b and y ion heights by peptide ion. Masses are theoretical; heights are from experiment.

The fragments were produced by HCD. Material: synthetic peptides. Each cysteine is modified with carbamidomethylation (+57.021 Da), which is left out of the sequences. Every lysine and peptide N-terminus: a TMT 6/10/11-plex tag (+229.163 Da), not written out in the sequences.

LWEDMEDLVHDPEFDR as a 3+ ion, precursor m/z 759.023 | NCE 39
175.1190	39% y1+
290.1459	2% y2+
343.2543	25% b1+
437.2143	10% y3+
458.2014	15% y7++
507.7356	1% y8++
529.3336	8% b2+
566.2569	1% y4+
658.3762	9% b3+
663.3097	100% y5+
773.4031	32% b4+
778.3366	11% y6+
806.8794	2% b11++
904.4436	8% b5+
915.3955	10% y7+
1014.4639	3% y8+
1033.4862	3% b6+
1148.5132	27% b7+
1261.5972	6% b8+
1360.6656	3% b9+

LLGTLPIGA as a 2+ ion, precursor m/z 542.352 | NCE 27
147.0764	8% y2+
260.1605	1% y3+
343.2543	1% b1+
357.2133	39% y4+
456.3383	1% b2+
470.2973	1% y5+
513.3598	1% b3+
614.4075	15% b4+
727.4915	100% b5+
937.6284	9% b7+

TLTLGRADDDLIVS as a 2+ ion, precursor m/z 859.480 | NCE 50
106.0499	1% y1+
205.1183	6% y2+
331.2179	94% b1+
444.3019	70% b2+
471.8003	3% b7++
529.3138	18% b8++
545.3496	100% b3+
586.8273	26% b9++
644.3408	31% b10++
658.4337	30% b4+
715.4551	23% b5+
871.5563	2% b6+
1057.6204	4% b8+
1172.6472	4% b9+
1287.6742	5% b10+

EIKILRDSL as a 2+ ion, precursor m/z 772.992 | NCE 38
359.2128	33% b1+
471.8231	14% b4++
472.2969	13% b2+
490.2620	12% y4+
528.3651	17% b5++
537.3477	10% y7++
593.8896	35% y8++
603.3461	10% y5+
606.4156	27% b6++
663.9291	100% b7++
707.4451	24% b8++
829.5547	13% b3+
942.6389	6% b4+
1055.7229	7% b5+
1073.6880	16% y7+
1186.7721	17% y8+

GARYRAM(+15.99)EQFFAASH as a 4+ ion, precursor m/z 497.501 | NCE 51
120.0811	100% imm(F)
156.0768	94% y1+
243.1088	12% y2+
257.6686	5% b3++
278.5030	3% b5+++
287.1917	2% b1+
314.1459	3% y3+
358.2288	2% b2+
385.1830	2% y4+
394.2080	1% b8+++
417.2508	2% b5++
436.8942	2% b9+++
452.7693	1% b6++
590.8083	1% b8++

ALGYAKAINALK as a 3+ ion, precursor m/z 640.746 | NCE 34
301.2073	51% b1+
376.2757	47% y1+
414.2914	33% b2+
471.3128	12% b3+
489.3598	31% y2+
531.8392	45% b6++
560.3969	30% y3+
567.3578	73% b7++
608.4131	19% y7++
623.8998	100% b8++
634.3762	18% b4+
643.9316	21% y8++
674.4398	67% y4+
680.9213	53% b9++
705.4133	10% b5+
716.4398	46% b10++
725.4633	15% y9++
753.9741	60% y10++
772.9819	37% b11++
787.5239	19% y5+
810.5161	54% y11++
858.5610	20% y6+

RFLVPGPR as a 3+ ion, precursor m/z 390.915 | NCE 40
175.1190	30% y1+
193.6393	56% b1++
213.6266	11% y4++
267.1735	22% b2++
272.1717	11% y2+
323.7155	20% b3++
329.1932	28% y3+
373.2498	18% b4++
386.2713	14% b1+
421.7761	11% b5++
426.2459	100% y4+
450.2869	16% b6++
525.3143	10% y5+
533.3397	7% b2+
638.3984	6% y6+
646.4238	13% b3+
745.4922	8% b4+
785.4669	9% y7+

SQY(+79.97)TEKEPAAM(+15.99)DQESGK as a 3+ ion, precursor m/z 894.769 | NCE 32
317.2022	12% b1+
376.2757	6% y1+
433.2972	13% y2+
445.2608	6% b2+
520.2500	3% y7++
520.3292	29% y3+
638.3229	23% b6++
639.8135	14% y10++
649.3718	15% y4+
702.8442	100% b7++
751.3707	8% b8++
777.4304	41% y5+
786.8892	33% b9++
789.3381	2% b4+
822.4078	30% b10++
882.9637	10% y12++
892.4573	19% y6+
895.9255	10% b11++
918.3807	11% b5+
947.4850	3% y13++
953.4389	29% b12++
998.0089	3% y14++
1017.4682	4% b13++
1039.4928	6% y7+
1081.9895	6% b14++
1110.5299	8% y8+
1119.5237	2% y15++
1154.0162	2% b16++
1181.5670	5% y9+
1278.6198	14% y10+
1404.6813	10% b7+
1407.6624	3% y11+

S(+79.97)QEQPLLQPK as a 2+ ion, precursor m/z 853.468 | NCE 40
376.2757	25% y1+
397.1686	9% b1+
473.3285	100% y2+
601.3871	6% y3+
654.2697	5% b3+
714.4711	5% y4+
782.3283	7% b4+
827.5552	2% y5+
924.6080	7% y6+

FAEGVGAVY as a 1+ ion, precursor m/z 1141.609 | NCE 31
281.1496	1% y2+
377.2386	32% b1+
448.2757	30% b2+
577.3184	55% b3+
634.3398	75% b4+
733.4082	60% b5+
790.4297	73% b6+
861.4668	100% b7+
960.5352	52% b8+

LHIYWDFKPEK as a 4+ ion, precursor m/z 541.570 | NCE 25
240.6602	7% b2++
297.2023	27% b3++
301.6892	18% y3++
343.2543	3% b1+
376.2757	4% y1+
378.7339	32% b4++
469.9394	5% y7+++
471.7736	12% b5++
480.3132	69% b2+
505.3183	4% y2+
521.3026	50% b8+++
524.2938	4% y8+++
529.2870	22% b6++
553.8524	32% y5++
561.9885	1% y9+++
593.3973	32% b3+
602.3711	54% y3+
602.8213	4% b7++
611.3658	57% y6++
704.4055	100% y7++
756.4606	15% b4+
781.4502	9% b8++
785.9371	43% y8++

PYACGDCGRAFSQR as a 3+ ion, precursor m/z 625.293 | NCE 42
175.1190	100% y1+
303.1775	7% y2+
390.2096	20% y3+
411.2225	6% y7++
490.2863	63% b2+
491.2378	89% y8++
537.2780	26% y4+
548.7513	4% y9++
561.3234	49% b3+
608.3151	47% y5+
633.7815	9% b9++
657.2773	5% y11++
692.7959	9% y12++
721.3541	14% b4+
778.3755	10% b5+
893.4025	32% b6+
981.4683	6% y8+

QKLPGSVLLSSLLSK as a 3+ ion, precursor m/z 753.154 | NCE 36
358.2470	7% b2++
376.2757	18% y1+
414.7890	20% b3++
463.3078	49% y2+
491.8261	6% b5++
535.3422	40% b6++
576.3918	47% y3+
584.8763	70% b7++
641.4184	100% b8++
689.4759	18% y4+
697.9604	52% b9++
715.4867	5% b2+
741.4764	29% b10++
776.5079	46% y5+
784.9924	13% b11++
828.5707	11% b3+
841.5345	7% b12++
863.5400	51% y6+
898.0765	6% b13++
941.5925	3% b14++
950.6160	3% y14++
976.6240	25% y7+
982.6450	1% b5+
1069.6770	4% b6+
1089.7081	12% y8+
1168.7454	6% b7+
1188.7765	2% y9+
1275.8085	1% y10+
1281.8295	5% b8+
1332.8300	1% y11+
1394.9136	2% b9+
1429.8827	7% y12+

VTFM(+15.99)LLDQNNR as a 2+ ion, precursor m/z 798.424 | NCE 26
175.1190	20% y1+
329.2386	65% b1+
430.2863	25% b2+
531.2634	100% y4+
577.3547	15% b3+
646.2903	10% y5+
724.3901	10% b4+
759.3744	10% y6+